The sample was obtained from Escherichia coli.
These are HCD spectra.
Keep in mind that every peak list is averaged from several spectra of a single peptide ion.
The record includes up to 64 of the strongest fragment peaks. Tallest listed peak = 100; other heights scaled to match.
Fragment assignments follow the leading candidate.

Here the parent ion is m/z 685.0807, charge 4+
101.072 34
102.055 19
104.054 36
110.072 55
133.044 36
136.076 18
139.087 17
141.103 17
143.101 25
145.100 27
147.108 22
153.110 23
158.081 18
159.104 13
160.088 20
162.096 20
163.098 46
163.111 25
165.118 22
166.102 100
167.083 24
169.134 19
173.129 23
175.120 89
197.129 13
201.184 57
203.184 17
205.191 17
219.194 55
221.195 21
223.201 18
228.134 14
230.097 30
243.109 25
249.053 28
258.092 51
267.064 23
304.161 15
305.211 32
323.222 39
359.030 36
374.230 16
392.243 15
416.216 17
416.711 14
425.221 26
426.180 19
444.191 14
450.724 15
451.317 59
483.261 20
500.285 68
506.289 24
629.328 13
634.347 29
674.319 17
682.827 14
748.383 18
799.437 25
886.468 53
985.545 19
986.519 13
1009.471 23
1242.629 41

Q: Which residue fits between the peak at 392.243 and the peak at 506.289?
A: A residue mass of 114.043, that of asparagine (N), matches the observed gap of 114.046.

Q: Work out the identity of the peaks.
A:
y(1) 175.12
y(4) 500.29
y(8) 886.47
y(11) 1242.63
immonium C(cam) 133.04
immonium M 104.05
immonium Q 101.07
intact tag 305.21
b(3) 634.35
y(7) 799.44
b(2) 506.29
b(6) 1009.47
y(4)-NH3 483.26
immonium E 102.06
y(9) 985.55
b(4) 748.38
y(2) 304.16
b(1) 392.24
internal PC[Carbamidomethyl]VS 444.19
y(5) 629.33

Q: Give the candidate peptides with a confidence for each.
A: [iTRAQ8plex]-SNQNTC[Carbamidomethyl]INQMPC[Carbamidomethyl]VSLGEPVER (99%)